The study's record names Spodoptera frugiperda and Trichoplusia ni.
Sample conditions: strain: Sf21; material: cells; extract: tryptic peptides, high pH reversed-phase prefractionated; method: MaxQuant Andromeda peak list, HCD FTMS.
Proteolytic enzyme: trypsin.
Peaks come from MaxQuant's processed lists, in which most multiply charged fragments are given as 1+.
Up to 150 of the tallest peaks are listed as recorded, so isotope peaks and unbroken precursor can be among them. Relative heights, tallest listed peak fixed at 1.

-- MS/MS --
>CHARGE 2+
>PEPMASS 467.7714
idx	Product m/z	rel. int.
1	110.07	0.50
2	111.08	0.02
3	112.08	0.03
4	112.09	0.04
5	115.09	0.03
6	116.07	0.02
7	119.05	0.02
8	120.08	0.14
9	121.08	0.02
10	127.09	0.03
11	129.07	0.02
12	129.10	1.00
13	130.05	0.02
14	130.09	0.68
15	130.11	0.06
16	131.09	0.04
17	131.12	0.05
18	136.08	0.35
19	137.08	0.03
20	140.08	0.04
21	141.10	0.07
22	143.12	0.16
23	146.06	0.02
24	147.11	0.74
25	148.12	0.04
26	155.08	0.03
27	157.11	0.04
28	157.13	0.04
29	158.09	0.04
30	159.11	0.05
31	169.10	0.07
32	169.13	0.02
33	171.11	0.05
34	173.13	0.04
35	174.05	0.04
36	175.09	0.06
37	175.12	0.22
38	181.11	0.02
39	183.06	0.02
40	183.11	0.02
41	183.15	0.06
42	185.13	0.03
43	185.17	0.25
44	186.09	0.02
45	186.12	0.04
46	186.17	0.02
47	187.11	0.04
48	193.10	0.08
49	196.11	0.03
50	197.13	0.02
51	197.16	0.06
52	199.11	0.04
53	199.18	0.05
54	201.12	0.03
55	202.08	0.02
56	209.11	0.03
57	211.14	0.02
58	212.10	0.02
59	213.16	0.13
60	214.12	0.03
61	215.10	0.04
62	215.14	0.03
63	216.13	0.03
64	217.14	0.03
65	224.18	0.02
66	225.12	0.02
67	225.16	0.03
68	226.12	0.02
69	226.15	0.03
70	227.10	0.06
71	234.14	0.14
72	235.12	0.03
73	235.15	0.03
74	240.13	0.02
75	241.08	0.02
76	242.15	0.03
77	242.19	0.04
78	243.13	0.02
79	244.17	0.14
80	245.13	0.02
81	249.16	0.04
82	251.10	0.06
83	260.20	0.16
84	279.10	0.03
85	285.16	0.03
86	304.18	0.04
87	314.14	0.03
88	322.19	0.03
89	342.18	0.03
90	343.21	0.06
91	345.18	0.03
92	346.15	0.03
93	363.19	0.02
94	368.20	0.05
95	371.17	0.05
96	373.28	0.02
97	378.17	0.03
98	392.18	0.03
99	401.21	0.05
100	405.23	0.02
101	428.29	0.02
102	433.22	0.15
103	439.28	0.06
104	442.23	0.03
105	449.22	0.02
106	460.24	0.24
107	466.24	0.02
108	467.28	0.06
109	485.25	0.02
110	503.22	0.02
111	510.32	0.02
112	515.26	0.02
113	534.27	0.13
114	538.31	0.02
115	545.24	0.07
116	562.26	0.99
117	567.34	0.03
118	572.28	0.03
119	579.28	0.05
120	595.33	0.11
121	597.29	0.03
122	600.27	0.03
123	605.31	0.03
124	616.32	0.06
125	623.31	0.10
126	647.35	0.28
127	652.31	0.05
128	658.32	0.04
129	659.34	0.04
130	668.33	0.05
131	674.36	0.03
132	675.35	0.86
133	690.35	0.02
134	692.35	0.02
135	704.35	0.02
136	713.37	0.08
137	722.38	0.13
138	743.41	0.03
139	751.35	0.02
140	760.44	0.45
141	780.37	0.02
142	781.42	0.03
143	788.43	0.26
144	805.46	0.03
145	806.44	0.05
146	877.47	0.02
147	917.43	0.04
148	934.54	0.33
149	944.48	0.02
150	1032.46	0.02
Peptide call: RFEELLK (90%)
Formula: C43H71N11O12; Calculated mass: 933.5284 Da; Precursor mass error: -0.1 ppm; Explained intensity: 51%; Cleavages seen: 5 of 6; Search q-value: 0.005
Fragment assignments: 147.11 (y1), 260.20 (y2), 373.28 (y3), 304.18 (b2), 433.22 (b3), 562.26 (b4), 675.35 (b5), 788.43 (b6), 129.10 (y1-H2O), 130.09 (y1-NH3), 242.19 (y2-H2O), 545.24 (b4-NH3), 658.32 (b5-NH3), 405.23 (a3), 534.27 (a4), 647.35 (a5), 760.44 (a6), 934.54 (prec), 112.09 (immonium R-NH3), 120.08 (immonium F), 121.08 (immonium F+i), 130.11 (y1-H2O+i), 131.09 (y1-NH3+i), 148.12 (y1+i)